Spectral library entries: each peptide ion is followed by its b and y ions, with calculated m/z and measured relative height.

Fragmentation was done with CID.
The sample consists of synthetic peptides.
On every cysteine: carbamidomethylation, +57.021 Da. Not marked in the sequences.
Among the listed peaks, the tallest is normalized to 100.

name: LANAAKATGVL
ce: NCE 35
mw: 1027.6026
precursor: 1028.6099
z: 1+
peaks:
- [299.171, 1, "b3"]
- [370.208, 3, "b4"]
- [389.239, 1, "y4"]
- [441.246, 8, "b5"]
- [569.341, 7, "b6"]
- [588.372, 7, "y6"]
- [640.378, 19, "b7"]
- [659.409, 4, "y7"]
- [730.446, 3, "y8"]
- [741.425, 23, "b8"]
- [798.447, 11, "b9"]
- [844.489, 5, "y9"]
- [897.515, 100, "b10"]
- [915.526, 3, "y10"]

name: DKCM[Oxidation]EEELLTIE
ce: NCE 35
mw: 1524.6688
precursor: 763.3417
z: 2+
peaks:
- [244.129, 12, "b2"]
- [261.145, 19, "y2"]
- [362.192, 25, "y3"]
- [404.160, 3, "b3"]
- [405.144, 3, "b6²⁺"]
- [475.276, 14, "y4"]
- [526.207, 6, "b8²⁺"]
- [551.195, 18, "b4"]
- [582.749, 16, "b9²⁺"]
- [588.360, 18, "y5"]
- [633.273, 91, "b10²⁺"]
- [689.815, 74, "b11²⁺"]
- [705.828, 22, "y11²⁺"]
- [717.403, 17, "y6"]
- [809.280, 20, "b6"]
- [846.445, 6, "y7"]
- [938.323, 16, "b7"]
- [975.488, 2, "y8"]
- [1051.407, 35, "b8"]
- [1122.523, 1, "y9"]
- [1164.491, 100, "b9"]
- [1265.539, 55, "b10"]
- [1282.554, 4, "y10"]
- [1378.623, 4, "b11"]
- [1410.649, 1, "y11"]

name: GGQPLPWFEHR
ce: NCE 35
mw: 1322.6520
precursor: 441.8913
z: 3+
peaks:
- [156.593, 1, "y2²⁺"]
- [175.119, 1, "y1"]
- [221.114, 1, "y3²⁺"]
- [243.109, 11, "b3"]
- [294.648, 1, "y4²⁺"]
- [312.178, 1, "y2"]
- [340.162, 1, "b4"]
- [387.688, 1, "y5²⁺"]
- [436.214, 5, "y6²⁺"]
- [441.220, 1, "y3"]
- [453.246, 1, "b5"]
- [492.756, 1, "y7²⁺"]
- [541.283, 100, "y8²⁺"]
- [550.298, 1, "b6"]
- [575.277, 1, "b10²⁺"]
- [588.289, 1, "y4"]
- [605.312, 5, "y9²⁺"]
- [633.823, 1, "y10²⁺"]
- [736.378, 1, "b7"]
- [774.368, 1, "y5"]
- [871.421, 1, "y6"]
- [984.505, 1, "y7"]
- [1012.489, 1, "b9"]

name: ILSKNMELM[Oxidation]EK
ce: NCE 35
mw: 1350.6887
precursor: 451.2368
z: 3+
peaks:
- [147.113, 1, "y1"]
- [212.099, 1, "y3²⁺"]
- [221.655, 1, "b4²⁺"]
- [227.175, 11, "b2"]
- [268.641, 1, "y4²⁺"]
- [276.155, 1, "y2"]
- [314.207, 1, "b3"]
- [333.162, 1, "y5²⁺"]
- [344.197, 1, "b6²⁺"]
- [398.683, 1, "y6²⁺"]
- [408.718, 2, "b7²⁺"]
- [423.191, 4, "y3"]
- [442.302, 6, "b4"]
- [465.260, 1, "b8²⁺"]
- [519.752, 1, "y8²⁺"]
- [536.275, 4, "y4"]
- [556.345, 1, "b5"]
- [563.268, 100, "y9²⁺"]
- [603.299, 1, "b10²⁺"]
- [619.810, 23, "y10²⁺"]
- [665.317, 1, "y5"]
- [687.386, 1, "b6"]
- [796.358, 1, "y6"]
- [816.428, 1, "b7"]
- [910.401, 1, "y7"]
- [929.512, 1, "b8"]

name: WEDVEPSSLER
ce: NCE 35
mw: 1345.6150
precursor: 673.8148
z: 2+
peaks:
- [296.158, 1, "y5²⁺"]
- [304.162, 1, "y2"]
- [316.129, 15, "b2"]
- [409.206, 1, "y7²⁺"]
- [417.246, 2, "y3"]
- [431.156, 13, "b3"]
- [504.278, 2, "y4"]
- [516.254, 1, "y9²⁺"]
- [530.225, 15, "b4"]
- [580.775, 1, "y10²⁺"]
- [591.310, 2, "y5"]
- [659.267, 34, "b5"]
- [688.362, 100, "y6"]
- [756.320, 1, "b6"]
- [817.405, 47, "y7"]
- [843.352, 1, "b7"]
- [916.473, 12, "y8"]
- [930.384, 1, "b8"]
- [1031.500, 48, "y9"]
- [1043.468, 1, "b9"]
- [1160.543, 3, "y10"]
- [1172.511, 1, "b10"]

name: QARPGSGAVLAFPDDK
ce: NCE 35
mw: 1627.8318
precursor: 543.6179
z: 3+
peaks:
- [189.087, 1, "y3²⁺"]
- [200.103, 1, "b2"]
- [227.132, 2, "b4²⁺"]
- [237.613, 1, "y4²⁺"]
- [262.140, 7, "y2"]
- [299.159, 1, "b6²⁺"]
- [311.148, 3, "y5²⁺"]
- [346.666, 1, "y6²⁺"]
- [356.204, 4, "b3"]
- [363.188, 9, "b8²⁺"]
- [377.167, 2, "y3"]
- [403.208, 25, "y7²⁺"]
- [412.722, 52, "b9²⁺"]
- [452.742, 9, "y8²⁺"]
- [453.257, 9, "b4"]
- [469.264, 54, "b10²⁺"]
- [474.219, 25, "y4"]
- [488.261, 4, "y9²⁺"]
- [504.783, 100, "b11²⁺"]
- [510.278, 2, "b5"]
- [560.288, 1, "y11²⁺"]
- [578.317, 35, "b12²⁺"]
- [588.798, 2, "y12²⁺"]
- [597.310, 2, "b6"]
- [621.288, 67, "y5"]
- [626.844, 2, "b13²⁺"]
- [637.325, 4, "y13²⁺"]
- [654.332, 3, "b7"]
- [684.357, 6, "b14²⁺"]
- [692.325, 64, "y6"]
- [715.375, 5, "y14²⁺"]
- [725.369, 12, "b8"]
- [741.870, 6, "b15²⁺"]
- [750.894, 3, "y15²⁺"]
- [805.409, 29, "y7"]
- [824.437, 16, "b9"]
- [904.477, 3, "y8"]
- [937.521, 1, "b10"]
- [975.515, 1, "y9"]
- [1008.559, 1, "b11"]
- [1032.536, 1, "y10"]
- [1155.627, 1, "b12"]
- [1252.680, 1, "b13"]

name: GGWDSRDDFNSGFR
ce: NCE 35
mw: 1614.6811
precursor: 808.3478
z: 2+
peaks:
- [301.130, 1, "b3"]
- [322.187, 1, "y2"]
- [379.209, 2, "y3"]
- [416.156, 1, "b4"]
- [445.175, 1, "b8²⁺"]
- [466.241, 3, "y4"]
- [479.207, 1, "y8²⁺"]
- [503.188, 1, "b5"]
- [557.257, 1, "y9²⁺"]
- [575.731, 1, "b10²⁺"]
- [580.284, 6, "y5"]
- [600.773, 100, "y10²⁺"]
- [619.247, 1, "b11²⁺"]
- [647.758, 2, "b12²⁺"]
- [658.287, 4, "y11²⁺"]
- [659.290, 3, "b6"]
- [721.292, 1, "b13²⁺"]
- [727.352, 51, "y6"]
- [751.326, 4, "y12²⁺"]
- [774.317, 15, "b7"]
- [779.837, 3, "y13²⁺"]
- [842.379, 17, "y7"]
- [889.344, 42, "b8"]
- [957.406, 9, "y8"]
- [1036.412, 2, "b9"]
- [1113.507, 1, "y9"]
- [1150.455, 3, "b10"]
- [1200.539, 1, "y10"]
- [1237.487, 3, "b11"]
- [1294.508, 2, "b12"]
- [1441.577, 5, "b13"]

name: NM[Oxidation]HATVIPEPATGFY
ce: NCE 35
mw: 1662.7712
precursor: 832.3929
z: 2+
peaks:
- [262.086, 1, "b2"]
- [329.150, 2, "y2"]
- [386.171, 1, "y3"]
- [392.195, 1, "b7²⁺"]
- [399.145, 1, "b3"]
- [440.721, 1, "b8²⁺"]
- [470.182, 2, "b4"]
- [487.219, 3, "y4"]
- [505.242, 1, "b9²⁺"]
- [558.256, 1, "y5"]
- [571.229, 2, "b5"]
- [589.287, 1, "b11²⁺"]
- [639.811, 3, "b12²⁺"]
- [655.309, 35, "y6"]
- [668.322, 4, "b13²⁺"]
- [670.298, 19, "b6"]
- [701.854, 2, "y13²⁺"]
- [741.856, 36, "b14²⁺"]
- [775.371, 1, "y14²⁺"]
- [783.382, 98, "b7"]
- [784.351, 12, "y7"]
- [881.404, 100, "y8"]
- [994.488, 34, "y9"]
- [1009.477, 32, "b9"]
- [1093.556, 2, "y10"]
- [1106.530, 1, "b10"]
- [1177.567, 10, "b11"]
- [1194.604, 1, "y11"]
- [1265.641, 1, "y12"]
- [1278.615, 5, "b12"]
- [1335.636, 4, "b13"]
- [1402.700, 1, "y13"]
- [1482.705, 1, "b14"]

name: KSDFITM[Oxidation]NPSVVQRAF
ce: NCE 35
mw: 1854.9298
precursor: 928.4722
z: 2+
peaks:
- [331.161, 9, "b3"]
- [393.224, 10, "y3"]
- [452.256, 1, "y8²⁺"]
- [477.223, 2, "b8²⁺"]
- [478.230, 3, "b4"]
- [509.277, 2, "y9²⁺"]
- [521.283, 24, "y4"]
- [525.750, 1, "b9²⁺"]
- [569.266, 1, "b10²⁺"]
- [591.314, 16, "b5"]
- [620.352, 44, "y5"]
- [633.319, 1, "y11²⁺"]
- [668.334, 1, "b12²⁺"]
- [689.861, 1, "y12²⁺"]
- [692.361, 6, "b6"]
- [719.420, 16, "y6"]
- [732.364, 1, "b13²⁺"]
- [763.395, 11, "y13²⁺"]
- [806.452, 9, "y7"]
- [810.414, 23, "b14²⁺"]
- [839.397, 10, "b7"]
- [845.933, 57, "b15²⁺"]
- [864.425, 11, "y15²⁺"]
- [903.505, 100, "y8"]
- [953.440, 18, "b8"]
- [1017.548, 54, "y9"]
- [1050.492, 2, "b9"]
- [1137.525, 5, "b10"]
- [1164.583, 22, "y10"]
- [1236.593, 20, "b11"]
- [1265.631, 56, "y11"]
- [1335.661, 18, "b12"]
- [1378.715, 15, "y12"]
- [1463.720, 9, "b13"]
- [1525.783, 17, "y13"]
- [1640.810, 6, "y14"]
- [1727.842, 6, "y15"]

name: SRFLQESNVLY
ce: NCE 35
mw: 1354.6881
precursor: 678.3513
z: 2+
peaks:
- [244.140, 1, "b2"]
- [295.165, 16, "y2"]
- [381.201, 1, "b6²⁺"]
- [391.209, 1, "b3"]
- [394.234, 1, "y3"]
- [424.717, 1, "b7²⁺"]
- [481.738, 3, "b8²⁺"]
- [504.293, 4, "b4"]
- [508.277, 1, "y4"]
- [531.272, 52, "b9²⁺"]
- [587.814, 100, "b10²⁺"]
- [595.309, 2, "y5"]
- [632.352, 8, "b5"]
- [724.351, 2, "y6"]
- [761.394, 6, "b6"]
- [848.426, 3, "b7"]
- [852.410, 2, "y7"]
- [962.469, 5, "b8"]
- [965.494, 1, "y8"]
- [1061.537, 42, "b9"]
- [1112.562, 1, "y9"]
- [1174.621, 6, "b10"]